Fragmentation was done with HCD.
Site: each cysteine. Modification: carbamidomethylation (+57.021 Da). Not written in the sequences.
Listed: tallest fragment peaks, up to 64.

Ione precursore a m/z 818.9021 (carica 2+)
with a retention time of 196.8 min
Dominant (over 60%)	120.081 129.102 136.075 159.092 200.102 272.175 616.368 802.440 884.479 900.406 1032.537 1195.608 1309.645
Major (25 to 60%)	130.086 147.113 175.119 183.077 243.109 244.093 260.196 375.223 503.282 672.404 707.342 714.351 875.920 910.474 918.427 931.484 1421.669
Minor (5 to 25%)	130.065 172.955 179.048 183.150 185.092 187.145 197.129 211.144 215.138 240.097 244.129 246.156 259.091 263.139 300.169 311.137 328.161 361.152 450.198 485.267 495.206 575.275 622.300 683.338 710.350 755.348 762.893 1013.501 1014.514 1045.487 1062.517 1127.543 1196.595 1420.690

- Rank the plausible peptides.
  AQQNYTEWLQDLK, probability 0.99

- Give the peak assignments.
  129.102: y1-18
130.086: y1-17
136.075: Y immonium
147.113: y1
159.092: W immonium
183.077: b2-17
200.102: b2
243.109: internal QN
244.093: internal QD
260.196: y2
300.169: a3
311.137: b3-17
328.161: b3
375.223: y3
485.267: y4-18
503.282: y4
616.368: y5
710.350: y11-18^2
802.440: y6
931.484: y7
1014.514: y8-18
1032.537: y8
1195.608: y9
1309.645: y10

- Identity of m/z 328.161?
  The peak at m/z 328.161 is assigned to b3, which represents the first 3 residues (AQQ), charge 1+.